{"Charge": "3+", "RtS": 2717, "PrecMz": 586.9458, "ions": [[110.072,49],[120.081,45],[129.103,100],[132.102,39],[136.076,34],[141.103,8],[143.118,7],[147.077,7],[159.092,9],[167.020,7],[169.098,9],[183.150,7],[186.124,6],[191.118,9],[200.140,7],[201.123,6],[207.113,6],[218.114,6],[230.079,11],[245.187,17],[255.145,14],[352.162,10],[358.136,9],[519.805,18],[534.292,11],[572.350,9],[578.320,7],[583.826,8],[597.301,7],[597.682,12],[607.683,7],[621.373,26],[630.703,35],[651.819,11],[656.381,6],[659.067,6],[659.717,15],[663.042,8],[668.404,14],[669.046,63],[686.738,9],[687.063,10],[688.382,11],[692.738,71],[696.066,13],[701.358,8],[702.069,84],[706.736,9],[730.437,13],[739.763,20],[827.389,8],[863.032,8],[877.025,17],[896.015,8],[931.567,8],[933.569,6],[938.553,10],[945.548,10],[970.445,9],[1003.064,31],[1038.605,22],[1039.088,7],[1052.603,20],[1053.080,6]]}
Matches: {"DNQVGFKNMQNVEHV": 0.90}
Modifications: none | Formula: C74H115N23O25S | Explained intensity: 15% | Backbone bonds with an ion: 6 of 14 | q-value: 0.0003 | Protein match: Proteasome subunit beta type-1 (PSMB1, P20618) | Protein positions: 178-192 | Protein's organism: Homo sapiens
Peak assignments:
mz,ion
255.145,y2
597.301,y5
970.445,y8
651.819,y11++
701.358,y12++
230.079,b2
358.136,b3
110.072,Imm-H
120.081,Imm-F

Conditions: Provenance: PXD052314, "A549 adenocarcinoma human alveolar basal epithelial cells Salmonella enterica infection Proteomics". Organisms in this study: Escherichia coli and Homo sapiens. Conditions of this sample: strain: A549; material: cells. The peptides went into the measurement without being digested by a protease. The instrument in this experiment was Orbitrap Exploris 480; ions were fragmented by HCD.